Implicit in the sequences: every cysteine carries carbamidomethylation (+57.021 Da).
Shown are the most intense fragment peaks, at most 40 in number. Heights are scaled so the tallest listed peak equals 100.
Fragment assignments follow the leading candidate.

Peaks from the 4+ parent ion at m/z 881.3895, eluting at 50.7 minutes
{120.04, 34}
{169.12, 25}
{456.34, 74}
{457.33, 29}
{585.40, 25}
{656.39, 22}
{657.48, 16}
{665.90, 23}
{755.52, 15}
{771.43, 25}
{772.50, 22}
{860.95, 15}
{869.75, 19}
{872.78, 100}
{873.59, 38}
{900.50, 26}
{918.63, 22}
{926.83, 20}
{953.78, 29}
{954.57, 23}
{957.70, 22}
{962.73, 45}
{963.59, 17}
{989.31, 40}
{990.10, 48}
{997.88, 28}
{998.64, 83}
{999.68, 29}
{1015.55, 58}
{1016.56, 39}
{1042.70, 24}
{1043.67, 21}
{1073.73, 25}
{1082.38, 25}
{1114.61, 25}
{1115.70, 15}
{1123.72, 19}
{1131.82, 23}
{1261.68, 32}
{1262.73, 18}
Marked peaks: 120.04 [imm. F], 169.12 [b2-17], 456.34 [y4], 457.33 [y4 iso1], 585.40 [y5], 656.39 [y6], 665.90 [b20(3+)], 771.43 [y7], 900.50 [y8], 926.83 [b18(2+)], 957.70 [y19-18(2+)], 962.73 [b19(2+)], 997.88 [b20(2+)], 1015.55 [y9], 1016.56 [y9 iso1], 1082.38 [b22(2+)], 1114.61 [y10], 1115.70 [y10 iso1], 1131.82 [b23(2+)], 1261.68 [y11], 1262.73 [y11 iso1]
Sequence: QGTGYM[+15.9949]VGHHTMSSTM[+15.9949]GGAAPAVFVDEDAEPSPR [very low] or QGTGYM[+15.9949]VGHHTM[+15.9949]SSTMGGAAPAVFVDEDAEPSPR [very low] or QGTGYMVGHHTM[+15.9949]SSTM[+15.9949]GGAAPAVFVDEDAEPSPR [very low]
Positional isomers that this scan does not fully resolve.
Protein: Multi-pass transmembrane protein (TGME49_219270, A0A125YRY4)
Position in protein: 24-57
Organism: Toxoplasma gondii
Observed mass: 3521.529 Da

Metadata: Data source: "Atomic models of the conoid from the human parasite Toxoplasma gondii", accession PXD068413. The material is from Toxoplasma gondii. The proteins were cleaved with trypsin. The mass spectrometer used for acquisition was Orbitrap Eclipse. Expect fragment mass errors of up to 0.5 m/z.